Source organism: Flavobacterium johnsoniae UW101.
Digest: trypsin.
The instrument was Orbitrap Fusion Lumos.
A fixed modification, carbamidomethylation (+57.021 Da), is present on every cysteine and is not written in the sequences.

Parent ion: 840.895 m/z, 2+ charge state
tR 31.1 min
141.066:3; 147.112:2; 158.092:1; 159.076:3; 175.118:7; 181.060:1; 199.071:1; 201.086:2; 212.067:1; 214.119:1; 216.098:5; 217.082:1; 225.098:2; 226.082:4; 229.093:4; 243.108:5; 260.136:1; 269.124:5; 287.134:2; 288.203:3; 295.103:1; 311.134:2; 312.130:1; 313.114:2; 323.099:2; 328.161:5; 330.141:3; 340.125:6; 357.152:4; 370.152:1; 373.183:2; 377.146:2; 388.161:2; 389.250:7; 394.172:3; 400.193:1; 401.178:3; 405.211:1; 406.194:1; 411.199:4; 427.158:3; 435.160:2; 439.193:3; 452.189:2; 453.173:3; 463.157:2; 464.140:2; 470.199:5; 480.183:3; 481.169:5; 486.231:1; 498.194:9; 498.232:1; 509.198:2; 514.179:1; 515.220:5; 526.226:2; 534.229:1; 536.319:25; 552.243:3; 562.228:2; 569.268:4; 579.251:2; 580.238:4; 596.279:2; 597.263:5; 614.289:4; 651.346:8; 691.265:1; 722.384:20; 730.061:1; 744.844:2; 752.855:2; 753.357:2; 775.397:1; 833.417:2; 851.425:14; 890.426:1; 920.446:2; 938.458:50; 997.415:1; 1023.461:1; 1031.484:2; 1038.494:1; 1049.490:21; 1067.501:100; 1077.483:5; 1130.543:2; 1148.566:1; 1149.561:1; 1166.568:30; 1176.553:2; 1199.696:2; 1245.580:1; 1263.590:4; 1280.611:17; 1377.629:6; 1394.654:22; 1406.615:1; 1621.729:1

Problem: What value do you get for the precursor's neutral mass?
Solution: 1679.775 Da, found by subtracting 1.00728 from the m/z and multiplying the difference by 2.

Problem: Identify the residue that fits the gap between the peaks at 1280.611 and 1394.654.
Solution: The match is asparagine (N): gap 114.043, residue mass 114.043.

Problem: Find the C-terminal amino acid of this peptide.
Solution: The residue is arginine (R).

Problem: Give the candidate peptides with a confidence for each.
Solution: ASQNNVESEADFTLR
Posterior probability: 99%

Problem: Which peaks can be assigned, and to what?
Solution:
141.07 b2-H2O
158.09 y1-NH3
159.08 b2
175.12 y1
199.07 int(ES-H2O)
201.09 int(EA)
214.12 int(NV)
216.10 int(SQ)
217.08 int(ES)
229.09 int(NN)
243.11 int(QN)
269.12 b3-H2O
287.13 b3
288.20 y2
312.13 int(SQN-H2O)
328.16 int(NNV)
330.14 int(SQN)
357.15 int(QNN)
373.18 a4
389.25 y3
401.18 b4
498.19 b5-NH3
515.22 b5
536.32 y4
596.28 b6-H2O
597.26 b6-NH3
614.29 b6
651.35 y5
722.38 y6
752.86 y13-H2O++
753.36 y13-H2O++ iso1
833.42 y7-H2O
851.43 y7
920.45 y8-H2O
938.46 y8
1049.49 y9-H2O
1067.50 y9
1148.57 y10-H2O
1149.56 y10-H2O iso1
1166.57 y10
1263.59 y11-NH3
1280.61 y11
1377.63 y12-NH3
1394.65 y12

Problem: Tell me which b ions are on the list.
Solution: b2, b3, b4, b5 and b6.